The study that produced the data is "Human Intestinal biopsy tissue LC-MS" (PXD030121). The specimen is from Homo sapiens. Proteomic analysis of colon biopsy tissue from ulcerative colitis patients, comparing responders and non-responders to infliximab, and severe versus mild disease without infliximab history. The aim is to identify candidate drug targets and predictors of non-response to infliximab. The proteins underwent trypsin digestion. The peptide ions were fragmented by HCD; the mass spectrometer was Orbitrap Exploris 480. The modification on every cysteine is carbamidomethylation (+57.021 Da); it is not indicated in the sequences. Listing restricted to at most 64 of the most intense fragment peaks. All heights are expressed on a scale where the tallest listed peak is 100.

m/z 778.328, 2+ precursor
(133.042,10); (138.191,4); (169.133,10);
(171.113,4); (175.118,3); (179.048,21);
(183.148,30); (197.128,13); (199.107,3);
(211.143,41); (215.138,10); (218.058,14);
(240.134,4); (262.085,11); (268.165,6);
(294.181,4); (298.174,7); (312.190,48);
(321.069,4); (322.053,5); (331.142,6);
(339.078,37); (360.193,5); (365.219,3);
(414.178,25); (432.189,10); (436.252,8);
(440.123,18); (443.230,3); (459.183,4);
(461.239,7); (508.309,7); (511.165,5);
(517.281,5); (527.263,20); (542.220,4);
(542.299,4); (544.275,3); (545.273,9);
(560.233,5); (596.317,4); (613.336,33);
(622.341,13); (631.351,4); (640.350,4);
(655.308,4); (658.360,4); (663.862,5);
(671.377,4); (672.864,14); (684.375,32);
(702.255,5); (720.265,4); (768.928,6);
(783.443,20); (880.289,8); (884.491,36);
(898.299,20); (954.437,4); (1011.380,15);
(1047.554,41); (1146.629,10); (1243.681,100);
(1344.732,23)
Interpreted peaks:
m/z 179.048: y1
m/z 339.078: y2
m/z 440.123: y3
m/z 511.165: y4
m/z 898.299: y9
m/z 1011.380: y10
m/z 218.058: b2
m/z 331.142: b3
m/z 432.189: b4
m/z 545.273: b5
m/z 658.360: b6
m/z 321.069: y2-H2O
m/z 880.289: y9-H2O
m/z 414.178: b4-H2O
m/z 527.263: b5-H2O
m/z 640.350: b6-H2O
m/z 517.281: a5
m/z 133.042: imm. C(cam)
Proposed sequence: GCITIIGGGDTATCC - 99%
Mods: only the fixed ones | Intensity explained: 28% | Backbone bonds with an ion: 9 of 14 | Source protein: Phosphoglycerate kinase 1 (PGK1, P00558) | Residues: 366-380 | Specificity: one end was not made by the enzyme | Residues the ladder does not order: G1-C2, G7-T11